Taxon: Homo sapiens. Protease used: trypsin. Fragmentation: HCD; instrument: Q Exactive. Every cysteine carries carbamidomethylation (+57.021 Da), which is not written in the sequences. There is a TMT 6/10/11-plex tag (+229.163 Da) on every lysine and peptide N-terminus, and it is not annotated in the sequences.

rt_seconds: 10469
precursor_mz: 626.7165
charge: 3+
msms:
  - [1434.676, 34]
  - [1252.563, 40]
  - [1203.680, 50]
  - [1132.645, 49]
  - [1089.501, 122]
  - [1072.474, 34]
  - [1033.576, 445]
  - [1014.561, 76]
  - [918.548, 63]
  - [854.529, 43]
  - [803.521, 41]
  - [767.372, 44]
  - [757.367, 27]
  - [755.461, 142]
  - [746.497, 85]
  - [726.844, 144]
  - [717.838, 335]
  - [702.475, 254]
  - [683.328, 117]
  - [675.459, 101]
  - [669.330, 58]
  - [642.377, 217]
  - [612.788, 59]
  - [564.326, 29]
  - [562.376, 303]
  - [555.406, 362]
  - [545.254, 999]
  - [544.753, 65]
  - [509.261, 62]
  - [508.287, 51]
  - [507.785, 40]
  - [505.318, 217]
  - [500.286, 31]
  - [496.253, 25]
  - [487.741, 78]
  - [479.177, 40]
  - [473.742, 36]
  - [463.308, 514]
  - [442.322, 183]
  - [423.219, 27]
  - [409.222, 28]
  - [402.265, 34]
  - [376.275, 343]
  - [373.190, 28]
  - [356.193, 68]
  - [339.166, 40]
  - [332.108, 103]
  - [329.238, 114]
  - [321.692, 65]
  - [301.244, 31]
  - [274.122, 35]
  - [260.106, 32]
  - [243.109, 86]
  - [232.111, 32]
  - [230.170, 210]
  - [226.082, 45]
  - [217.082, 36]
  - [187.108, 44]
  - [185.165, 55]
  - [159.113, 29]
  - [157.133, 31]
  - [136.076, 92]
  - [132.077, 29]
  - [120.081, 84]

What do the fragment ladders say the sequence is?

Precursor m/z = 626.7165, charge = 3+, neutral mass = 1877.128 Da.

y series from the C-terminal end, starting value H2O + H+ (19.018):
y1 376.275: +357.257 = K(+229.16)
y2 463.308: +87.033 = S
y3 562.376: +99.068 = V
y4 675.459: +113.083 = L/I
y5 746.497: +71.038 = A
The whole peptide (MH+) lies 1131.64 above the last y ion, matching a gap that this step does not resolve

From a start of one proton (1.007), the b ions read from the N-terminal end:
b1 329.238: +328.231 = V with the terminal +229.16
b2 442.322: +113.084 = L/I
b3 555.406: +113.084 = L/I
b4 702.475: +147.069 = F
b5 803.521: +101.046 = T
b6 918.548: +115.027 = D
b7 1033.576: +115.028 = D
b8 1132.645: +99.069 = V
b9 1203.680: +71.035 = A

Sequence matched: VLLFTDDVALVSK (theoretical mass 1877.128 Da). The masses do not tell L from I, so that choice is not read from the ladders.

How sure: 99%
Assignments: 376.275 y1 | 463.308 y2 | 562.376 y3 | 675.459 y4 | 746.497 y5 | 329.238 b1 | 442.322 b2 | 555.406 b3 | 702.475 b4 | 803.521 b5 | 918.548 b6 | 1033.576 b7 | 1132.645 b8 | 1203.680 b9 | 301.244 a1 | 159.113 internal VS-CO | 187.108 internal VS | 217.082 internal TD | 332.108 internal TDD | 479.177 internal FTDD | 120.081 imm(F) | 230.170 whole tag